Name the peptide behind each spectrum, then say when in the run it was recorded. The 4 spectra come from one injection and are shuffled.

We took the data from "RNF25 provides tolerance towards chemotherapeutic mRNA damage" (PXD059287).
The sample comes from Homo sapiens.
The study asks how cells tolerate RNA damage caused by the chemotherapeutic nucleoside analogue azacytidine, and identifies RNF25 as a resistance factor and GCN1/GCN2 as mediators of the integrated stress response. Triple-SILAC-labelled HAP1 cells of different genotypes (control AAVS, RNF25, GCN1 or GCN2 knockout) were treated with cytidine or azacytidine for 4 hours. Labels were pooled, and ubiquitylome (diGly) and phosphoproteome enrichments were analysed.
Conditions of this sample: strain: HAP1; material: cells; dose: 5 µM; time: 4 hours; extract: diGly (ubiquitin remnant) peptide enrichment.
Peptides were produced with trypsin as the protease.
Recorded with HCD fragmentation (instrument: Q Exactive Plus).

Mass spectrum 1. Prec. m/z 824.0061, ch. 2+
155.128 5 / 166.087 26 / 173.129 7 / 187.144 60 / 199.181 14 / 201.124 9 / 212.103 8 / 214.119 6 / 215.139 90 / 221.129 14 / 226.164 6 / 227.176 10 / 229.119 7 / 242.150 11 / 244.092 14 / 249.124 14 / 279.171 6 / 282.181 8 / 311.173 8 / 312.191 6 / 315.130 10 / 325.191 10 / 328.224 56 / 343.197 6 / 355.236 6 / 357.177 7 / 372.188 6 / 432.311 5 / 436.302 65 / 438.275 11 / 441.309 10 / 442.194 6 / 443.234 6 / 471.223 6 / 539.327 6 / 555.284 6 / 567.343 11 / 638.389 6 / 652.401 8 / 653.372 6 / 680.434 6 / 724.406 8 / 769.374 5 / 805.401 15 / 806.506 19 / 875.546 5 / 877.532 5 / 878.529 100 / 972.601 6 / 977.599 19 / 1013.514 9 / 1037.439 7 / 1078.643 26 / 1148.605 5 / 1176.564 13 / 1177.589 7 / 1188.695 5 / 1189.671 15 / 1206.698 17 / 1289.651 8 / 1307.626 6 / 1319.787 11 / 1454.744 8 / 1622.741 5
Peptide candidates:
1. TIIIQTVPTLMPLAK[+8.0142] - 0.99
Assigned peaks: y(1) = 155.13 | int. TV-CO = 173.13 | a(2) = 187.14 | int. II-CO = 199.18 | int. TV = 201.12 | b(2) = 215.14 | y(2) = 226.16 | int. II = 227.18 | int. IQ = 242.15 | int. PLA = 282.18 | int. PTL = 312.19 | int. IQT-H2O = 325.19 | b(3) = 328.22 | int. IQT = 343.20 | int. IIQ = 355.24 | y(4) = 436.30 | b(4) = 441.31 | int. PTLM = 443.23 | y(5) = 567.34 | b(6)-H2O = 652.40 | int. PTLMPL = 653.37 | y(6) = 680.43 | y(8) = 878.53 | y(9) = 977.60 | y(10) = 1078.64 | y(11)-H2O = 1188.70 | y(11)-NH3 = 1189.67 | y(11) = 1206.70 | y(12) = 1319.79
Elution time: 76.8 minutes

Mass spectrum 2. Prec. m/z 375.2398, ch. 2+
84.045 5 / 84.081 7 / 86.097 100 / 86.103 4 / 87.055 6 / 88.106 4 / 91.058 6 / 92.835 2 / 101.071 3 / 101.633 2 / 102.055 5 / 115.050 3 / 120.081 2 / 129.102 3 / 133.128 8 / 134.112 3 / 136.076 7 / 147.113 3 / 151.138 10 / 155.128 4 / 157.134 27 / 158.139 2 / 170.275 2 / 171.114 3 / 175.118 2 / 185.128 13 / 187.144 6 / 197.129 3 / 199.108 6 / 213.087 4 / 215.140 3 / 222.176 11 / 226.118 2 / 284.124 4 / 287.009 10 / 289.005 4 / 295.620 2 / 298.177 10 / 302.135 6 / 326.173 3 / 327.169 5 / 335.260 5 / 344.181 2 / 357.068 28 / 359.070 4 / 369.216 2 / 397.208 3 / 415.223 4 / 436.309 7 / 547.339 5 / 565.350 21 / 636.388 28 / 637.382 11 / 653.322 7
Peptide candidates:
1. LAETLAK[+4.0251] - 0.99
Assigned peaks: immonium E-H2O = 84.05 | immonium L/I = 86.10 | immonium E = 102.06 | y(1)-H2O = 133.13 | y(1)-NH3 = 134.11 | y(1) = 151.14 | a(2) = 157.13 | a(2) isotope = 158.14 | b(2) = 185.13 | int. TL-CO = 187.14 | int. TL-H2O = 197.13 | int. TL = 215.14 | y(2) = 222.18 | int. AET-H2O = 284.12 | int. AET = 302.14 | int. ETL-H2O = 326.17 | y(3) = 335.26 | int. ETL = 344.18 | b(4)-H2O = 397.21 | b(4) = 415.22 | y(4) = 436.31 | y(5)-H2O = 547.34 | y(5) = 565.35 | y(6) = 636.39
Elution time: 25.6 minutes

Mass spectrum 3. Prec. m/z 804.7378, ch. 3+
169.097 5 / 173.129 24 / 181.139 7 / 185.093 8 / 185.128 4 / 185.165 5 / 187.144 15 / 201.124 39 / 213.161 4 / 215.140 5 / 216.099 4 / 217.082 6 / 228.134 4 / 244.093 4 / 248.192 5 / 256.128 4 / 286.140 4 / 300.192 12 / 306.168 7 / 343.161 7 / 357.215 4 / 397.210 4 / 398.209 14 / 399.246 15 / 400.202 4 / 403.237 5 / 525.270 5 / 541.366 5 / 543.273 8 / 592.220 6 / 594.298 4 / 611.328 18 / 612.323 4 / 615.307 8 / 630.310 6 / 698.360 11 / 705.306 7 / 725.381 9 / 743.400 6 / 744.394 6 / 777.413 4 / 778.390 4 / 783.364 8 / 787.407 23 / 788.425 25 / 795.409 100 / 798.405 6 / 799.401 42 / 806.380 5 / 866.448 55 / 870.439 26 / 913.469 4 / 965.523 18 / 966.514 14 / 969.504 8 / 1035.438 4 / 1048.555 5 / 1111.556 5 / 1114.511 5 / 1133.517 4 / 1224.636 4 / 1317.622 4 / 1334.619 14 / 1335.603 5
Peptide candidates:
1. SLVQDSLSTNSSDLVAPSPDAFR[+6.0201] - 0.99
Assigned peaks: int. AP = 169.10 | a(2) = 173.13 | y(1) = 181.14 | int. PS = 185.09 | int. LV-CO = 185.17 | b(2) = 201.12 | int. LV = 213.16 | int. TN = 216.10 | int. VQ = 228.13 | int. QD = 244.09 | int. APS = 256.13 | b(3) = 300.19 | y(5)^2+ = 306.17 | int. VQD = 343.16 | y(7)^2+ = 398.21 | y(3) = 399.25 | b(5)-H2O = 525.27 | b(5) = 543.27 | y(5)-NH3 = 594.30 | y(5) = 611.33 | b(6) = 630.31 | y(6) = 698.36 | b(7)-H2O = 725.38 | b(7) = 743.40 | y(7)-H2O = 777.41 | y(7)-NH3 = 778.39 | y(7) = 795.41 | y(8) = 866.45 | b(9)-H2O = 913.47 | y(9) = 965.52 | b(13) = 1334.62
Elution time: 64.7 minutes

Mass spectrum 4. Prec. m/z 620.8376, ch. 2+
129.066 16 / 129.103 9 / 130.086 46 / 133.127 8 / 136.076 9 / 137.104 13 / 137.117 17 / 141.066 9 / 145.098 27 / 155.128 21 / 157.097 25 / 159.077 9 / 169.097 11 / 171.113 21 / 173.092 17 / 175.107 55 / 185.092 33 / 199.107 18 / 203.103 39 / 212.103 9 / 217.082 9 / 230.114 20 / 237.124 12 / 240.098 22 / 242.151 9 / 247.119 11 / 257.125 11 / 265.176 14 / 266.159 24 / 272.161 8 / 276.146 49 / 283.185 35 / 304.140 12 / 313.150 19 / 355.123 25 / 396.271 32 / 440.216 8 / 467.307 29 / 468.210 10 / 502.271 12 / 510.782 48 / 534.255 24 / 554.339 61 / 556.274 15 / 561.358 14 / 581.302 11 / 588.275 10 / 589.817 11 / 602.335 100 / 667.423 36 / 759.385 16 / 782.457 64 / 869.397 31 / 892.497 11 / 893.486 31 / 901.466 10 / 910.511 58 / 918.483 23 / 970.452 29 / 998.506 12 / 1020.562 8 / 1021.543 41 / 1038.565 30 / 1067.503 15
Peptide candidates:
1. TTQQDLSALQK[+8.0142] - 0.99
Assigned peaks: y(1)-H2O = 137.12 | int. SA-H2O = 141.07 | y(1) = 155.13 | int. SA = 159.08 | a(2) = 175.11 | b(2)-H2O = 185.09 | b(2) = 203.10 | int. TQ-H2O = 212.10 | int. TQ = 230.11 | int. LQ = 242.15 | int. QQ = 257.13 | y(2)-H2O = 265.18 | y(2)-NH3 = 266.16 | int. LSA = 272.16 | y(2) = 283.19 | b(3)-H2O = 313.15 | y(3) = 396.27 | y(4) = 467.31 | y(9)-H2O^2+ = 510.78 | y(5) = 554.34 | y(6) = 667.42 | y(7) = 782.46 | y(8)-H2O = 892.50 | y(8)-NH3 = 893.49 | y(8) = 910.51 | y(9)-H2O = 1020.56 | y(9)-NH3 = 1021.54 | y(9) = 1038.57
Elution time: 33.6 minutes